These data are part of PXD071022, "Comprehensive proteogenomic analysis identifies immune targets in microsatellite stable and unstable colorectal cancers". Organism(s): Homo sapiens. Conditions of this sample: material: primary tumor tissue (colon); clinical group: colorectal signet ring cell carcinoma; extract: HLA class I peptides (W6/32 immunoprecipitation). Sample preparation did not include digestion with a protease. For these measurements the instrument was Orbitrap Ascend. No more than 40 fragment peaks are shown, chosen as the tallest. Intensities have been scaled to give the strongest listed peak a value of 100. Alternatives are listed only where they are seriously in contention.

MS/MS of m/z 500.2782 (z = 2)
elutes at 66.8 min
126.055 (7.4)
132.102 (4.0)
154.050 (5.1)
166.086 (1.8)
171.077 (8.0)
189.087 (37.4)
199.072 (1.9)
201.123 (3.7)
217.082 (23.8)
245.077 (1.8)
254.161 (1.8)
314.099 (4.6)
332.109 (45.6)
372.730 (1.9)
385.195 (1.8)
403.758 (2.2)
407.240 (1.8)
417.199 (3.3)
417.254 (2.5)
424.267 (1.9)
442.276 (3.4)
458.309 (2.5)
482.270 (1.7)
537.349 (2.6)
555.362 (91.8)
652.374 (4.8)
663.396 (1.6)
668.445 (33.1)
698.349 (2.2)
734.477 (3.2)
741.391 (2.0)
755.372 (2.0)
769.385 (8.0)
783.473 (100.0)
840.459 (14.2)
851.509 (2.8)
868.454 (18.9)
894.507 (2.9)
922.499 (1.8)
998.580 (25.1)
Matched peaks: 132.102 y1 +I, 458.309 y4 +RAV, 555.362 y5 +P, 668.445 y6 +L, 783.473 y7 +D, 217.082 b2 +SE, 332.109 b3 +D, 698.349 b6 +LPR, 769.385 b7 +A, 385.195 b7²⁺, 868.454 b8 +V, 894.507 y8-H2O, 199.072 b2-H2O, 314.099 b3-H2O, 189.087 a2, 741.391 a7, 840.459 a8, 245.077 internal ED, 254.161 internal PR, 424.267 internal PRAV, 482.270 internal DLPR
Shortlist: {"SEDLPRAVI": "99%"}
Modified residues: none
Chemical formula: C43H74N12O15
Intensity explained: 83%
Bonds covered: 7 of 8
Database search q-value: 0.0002
Protein match: Matrix metalloproteinase-9 (MMP9, P14780)
Organism: Homo sapiens